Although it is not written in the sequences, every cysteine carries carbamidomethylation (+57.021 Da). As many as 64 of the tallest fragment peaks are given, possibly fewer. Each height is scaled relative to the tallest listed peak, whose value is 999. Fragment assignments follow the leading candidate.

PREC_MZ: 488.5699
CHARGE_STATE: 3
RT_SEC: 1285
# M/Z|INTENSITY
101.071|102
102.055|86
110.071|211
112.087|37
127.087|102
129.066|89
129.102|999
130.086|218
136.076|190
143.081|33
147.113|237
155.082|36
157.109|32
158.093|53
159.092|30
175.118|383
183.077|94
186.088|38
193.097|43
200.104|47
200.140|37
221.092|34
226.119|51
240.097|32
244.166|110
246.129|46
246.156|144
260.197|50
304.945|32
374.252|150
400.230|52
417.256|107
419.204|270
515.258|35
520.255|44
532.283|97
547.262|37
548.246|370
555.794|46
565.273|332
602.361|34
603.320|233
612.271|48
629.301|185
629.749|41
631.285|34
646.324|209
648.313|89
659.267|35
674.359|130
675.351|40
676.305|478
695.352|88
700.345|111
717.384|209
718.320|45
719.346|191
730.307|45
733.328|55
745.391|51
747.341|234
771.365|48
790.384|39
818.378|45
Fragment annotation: 101.071 (immonium Q); 102.055 (immonium E); 112.087 (immonium R-NH3); 157.109 (y(1)-H2O); 158.093 (y(1)-NH3); 175.118 (y(1)); 246.156 (y(2)); 400.230 (y(3)-NH3); 417.256 (y(3)); 419.204 (b(3)); 515.258 (y(4)-NH3); 520.255 (a(4)); 532.283 (y(4)); 548.246 (b(4)); 629.301 (y(5)-NH3); 646.324 (y(5)); 648.313 (a(5)); 676.305 (b(5)); 719.346 (a(6)); 747.341 (b(6)); 790.384 (a(7)); 818.378 (b(7))
Possible identities:
1) RFDEQAANDK(+43.01)AR [fairly high, 90%]
Mods: carbamylation on K10; Calculated mass: 1462.6913 Da; Precursor neutral mass: 1462.688 Da; Order taken from the database: R1-D3

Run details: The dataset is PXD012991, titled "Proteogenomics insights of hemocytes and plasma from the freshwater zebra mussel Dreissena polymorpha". The sample under study is from Dreissena polymorpha. Protein cleavage by trypsin. MS used: Q Exactive.